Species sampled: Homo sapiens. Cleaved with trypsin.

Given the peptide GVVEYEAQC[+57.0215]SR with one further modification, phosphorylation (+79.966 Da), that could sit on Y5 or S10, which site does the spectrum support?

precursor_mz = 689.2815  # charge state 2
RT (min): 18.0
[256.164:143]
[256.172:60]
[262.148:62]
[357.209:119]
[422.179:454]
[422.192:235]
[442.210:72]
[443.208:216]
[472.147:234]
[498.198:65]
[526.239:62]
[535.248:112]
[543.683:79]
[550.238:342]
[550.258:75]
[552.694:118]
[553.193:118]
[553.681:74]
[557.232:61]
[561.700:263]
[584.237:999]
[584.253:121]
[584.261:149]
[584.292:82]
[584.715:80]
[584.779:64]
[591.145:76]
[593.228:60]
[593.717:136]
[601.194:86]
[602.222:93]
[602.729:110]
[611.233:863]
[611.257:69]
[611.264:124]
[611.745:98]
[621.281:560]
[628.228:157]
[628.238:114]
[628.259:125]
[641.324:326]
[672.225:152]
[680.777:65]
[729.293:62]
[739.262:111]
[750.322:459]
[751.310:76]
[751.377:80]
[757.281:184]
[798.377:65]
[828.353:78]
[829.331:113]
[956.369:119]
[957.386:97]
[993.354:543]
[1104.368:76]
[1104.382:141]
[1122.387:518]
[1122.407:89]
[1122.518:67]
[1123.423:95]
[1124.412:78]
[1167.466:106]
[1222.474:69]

With the modification at Y5, the peptide reads GVVEY[+79.9663]EAQC[+57.0215]SR. Localization to Y5 is in line with y3 at 422.179, y5 at 621.281 and y6 at 750.322; localization to S10 is not.

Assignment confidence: almost certain
What each peak is: 256.164: b3, 262.148: y2, 422.179: y3, 472.147: int(VEY[+79.9663]), 550.238: y4, 552.694: y8-H2O++, 553.193: y8-NH3++, 561.700: y8++, 602.222: y9-H2O++, 602.729: y9-NH3++, 611.233: y9++, 621.281: y5, 628.238: b5, 680.777: p-NH3++, 739.262: b6-H2O, 750.322: y6, 757.281: b6, 956.369: b8, 993.354: y7, 1104.382: y8-H2O, 1122.387: y8